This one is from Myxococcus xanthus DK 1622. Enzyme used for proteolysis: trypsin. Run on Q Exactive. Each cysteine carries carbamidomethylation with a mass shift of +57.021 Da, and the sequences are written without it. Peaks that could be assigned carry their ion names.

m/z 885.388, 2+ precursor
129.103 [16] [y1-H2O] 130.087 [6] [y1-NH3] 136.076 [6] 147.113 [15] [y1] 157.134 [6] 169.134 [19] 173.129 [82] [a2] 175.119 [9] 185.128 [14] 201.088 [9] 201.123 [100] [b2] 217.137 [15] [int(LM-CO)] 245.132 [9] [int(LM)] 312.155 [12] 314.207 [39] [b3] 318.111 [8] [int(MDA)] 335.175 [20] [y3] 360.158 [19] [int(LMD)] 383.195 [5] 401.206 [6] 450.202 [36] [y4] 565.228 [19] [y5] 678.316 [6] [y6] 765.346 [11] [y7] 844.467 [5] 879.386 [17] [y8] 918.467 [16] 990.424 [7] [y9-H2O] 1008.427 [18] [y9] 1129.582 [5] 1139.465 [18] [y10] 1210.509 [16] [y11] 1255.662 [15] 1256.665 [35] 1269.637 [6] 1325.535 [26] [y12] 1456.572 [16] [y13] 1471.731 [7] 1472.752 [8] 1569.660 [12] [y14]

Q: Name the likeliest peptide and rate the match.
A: TVLMDAMENSLDN[Deamidated]GMK
Probability: 99%
Lower-ranked matches: none found

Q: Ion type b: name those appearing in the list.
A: b2 and b3.

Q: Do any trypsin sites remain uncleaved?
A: Missed cleavages: none.

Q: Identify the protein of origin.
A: Fic family protein (MXAN_2985, Q1D829), residues 290 to 305.